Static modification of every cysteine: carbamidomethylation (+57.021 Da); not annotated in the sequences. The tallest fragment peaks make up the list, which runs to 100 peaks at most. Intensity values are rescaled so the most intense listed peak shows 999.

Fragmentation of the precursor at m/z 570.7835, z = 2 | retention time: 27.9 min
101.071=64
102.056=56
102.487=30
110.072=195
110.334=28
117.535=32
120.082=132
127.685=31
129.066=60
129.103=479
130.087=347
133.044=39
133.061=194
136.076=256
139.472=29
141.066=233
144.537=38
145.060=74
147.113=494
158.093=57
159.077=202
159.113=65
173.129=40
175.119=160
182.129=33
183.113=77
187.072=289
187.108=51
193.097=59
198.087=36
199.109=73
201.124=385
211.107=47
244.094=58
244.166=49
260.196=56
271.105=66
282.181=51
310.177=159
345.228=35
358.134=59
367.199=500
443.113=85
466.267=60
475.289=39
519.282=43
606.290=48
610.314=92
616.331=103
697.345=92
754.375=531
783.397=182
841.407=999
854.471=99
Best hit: ADISGSGSVGYK
P(correct): 0.99
Modifications: none | Elemental formula: C48H77N13O19 | Monoisotopic mass: 1139.5459 Da | Precursor mass error: +5.8 ppm | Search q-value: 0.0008
Annotation: 129.103 = y(1)-H2O, 130.087 = y(1)-NH3, 136.076 = immonium Y, 145.060 = internal SG, 147.113 = y(1), 159.077 = a(2), 159.113 = internal SV-CO, 173.129 = internal IS-CO, 183.113 = internal IS-H2O, 187.072 = b(2), 187.108 = internal SV, 201.124 = internal IS, 310.177 = y(2), 367.199 = y(3), 466.267 = y(4), 754.375 = y(8), 841.407 = y(9)

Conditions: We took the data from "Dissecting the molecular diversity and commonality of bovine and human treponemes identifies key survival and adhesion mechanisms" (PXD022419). Peptides were generated by digestion with trypsin. MS used: Q Exactive.